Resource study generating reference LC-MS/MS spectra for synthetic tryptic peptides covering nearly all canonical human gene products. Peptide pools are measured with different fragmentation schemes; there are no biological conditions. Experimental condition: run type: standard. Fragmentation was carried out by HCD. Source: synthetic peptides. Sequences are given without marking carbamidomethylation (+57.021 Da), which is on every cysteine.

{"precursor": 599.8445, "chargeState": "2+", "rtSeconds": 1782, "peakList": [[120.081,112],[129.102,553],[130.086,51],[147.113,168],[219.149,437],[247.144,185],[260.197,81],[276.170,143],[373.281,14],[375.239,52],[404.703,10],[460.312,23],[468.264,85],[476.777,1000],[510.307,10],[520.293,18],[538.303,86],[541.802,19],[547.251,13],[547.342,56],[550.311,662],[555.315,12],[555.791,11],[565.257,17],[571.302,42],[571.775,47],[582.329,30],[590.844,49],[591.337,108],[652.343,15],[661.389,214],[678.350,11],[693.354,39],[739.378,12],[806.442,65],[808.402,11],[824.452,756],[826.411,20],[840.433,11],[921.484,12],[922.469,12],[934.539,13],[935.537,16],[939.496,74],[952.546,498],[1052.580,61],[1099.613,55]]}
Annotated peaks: y1 (147.113), y2 (260.197), y3 (373.281), y4 (460.312), y5 (547.342), y6 (661.389), y7 (824.452), y8 (952.546), y8(2+) (476.777), y9 (1099.613), y9(2+) (550.311), b2 (247.144), b3 (375.239), b4 (538.303), b5 (652.343), b6 (739.378), b7 (826.411), b8 (939.496), b9 (1052.580), y1-H2O (129.102), y1-NH3 (130.086), y7-H2O (806.442), y8-H2O (934.539), y8-NH3(2+) (468.264), y9-NH3(2+) (541.802), b4-H2O (520.293), b7-H2O (808.402), b7-H2O(2+) (404.703), b8-H2O (921.484), b8-NH3 (922.469), a2 (219.149), a4 (510.307), parent-H2O(2+) (590.844), parent-NH3(2+) (591.337), internal FK (276.170), imm(F) (120.081)
Suggested sequence: VFKYNSSLIK
Assignment confidence: confident
PTMs: none; Calculated mass: 1197.6758 Da; Explained intensity: 96%; Bond coverage: 9 of 9; Observed mass: 1197.674 Da; Order not fixed by the main ion series: none